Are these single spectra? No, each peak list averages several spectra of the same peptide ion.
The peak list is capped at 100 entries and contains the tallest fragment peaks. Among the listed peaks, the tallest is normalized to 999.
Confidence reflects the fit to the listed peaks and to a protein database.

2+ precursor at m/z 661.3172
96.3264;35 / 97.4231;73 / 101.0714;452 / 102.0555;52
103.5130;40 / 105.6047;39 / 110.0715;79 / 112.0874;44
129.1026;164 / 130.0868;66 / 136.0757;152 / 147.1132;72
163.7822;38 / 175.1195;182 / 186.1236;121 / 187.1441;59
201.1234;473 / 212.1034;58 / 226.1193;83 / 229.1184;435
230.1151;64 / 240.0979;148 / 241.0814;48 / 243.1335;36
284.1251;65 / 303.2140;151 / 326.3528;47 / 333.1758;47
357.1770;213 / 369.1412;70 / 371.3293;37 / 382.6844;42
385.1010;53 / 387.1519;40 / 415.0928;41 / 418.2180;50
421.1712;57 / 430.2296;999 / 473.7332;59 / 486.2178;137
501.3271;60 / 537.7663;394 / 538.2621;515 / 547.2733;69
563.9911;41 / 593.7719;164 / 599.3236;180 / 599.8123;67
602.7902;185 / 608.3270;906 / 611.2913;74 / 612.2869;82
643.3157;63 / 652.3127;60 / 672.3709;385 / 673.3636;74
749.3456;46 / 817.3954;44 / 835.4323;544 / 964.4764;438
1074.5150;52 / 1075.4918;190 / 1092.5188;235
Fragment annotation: y1 +K = 147.1132; y3 +GE = 333.1758; y4 +P = 430.2296; y6 +GK[Carboxymethyl] = 673.3636; b2 +VE = 229.1184; b3 +Q = 357.1770; b4 +E = 486.2178; y1-H2O = 129.1026; y1-NH3 = 130.0868; y9-H2O = 1075.4918; y9-H2O(2+) = 538.2621; a2 = 201.1234; precursor-H2O(2+) = 652.3127; internal PGE = 284.1251; internal EQE-H2O = 369.1412; internal EQE = 387.1519; internal QEY = 421.1712; imm(Q) = 101.0714; imm(E) = 102.0555; imm(Y) = 136.0757
Assignment: VEQEYGK[Carboxymethyl]PGEK (almost certain, 99%)
PTMs: carboxymethylation on K7 | Intensity explained: 43% | Bond coverage: 7 of 10 | Taxon: Escherichia coli

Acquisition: Sample from Escherichia coli. Spectra were acquired by HCD fragmentation.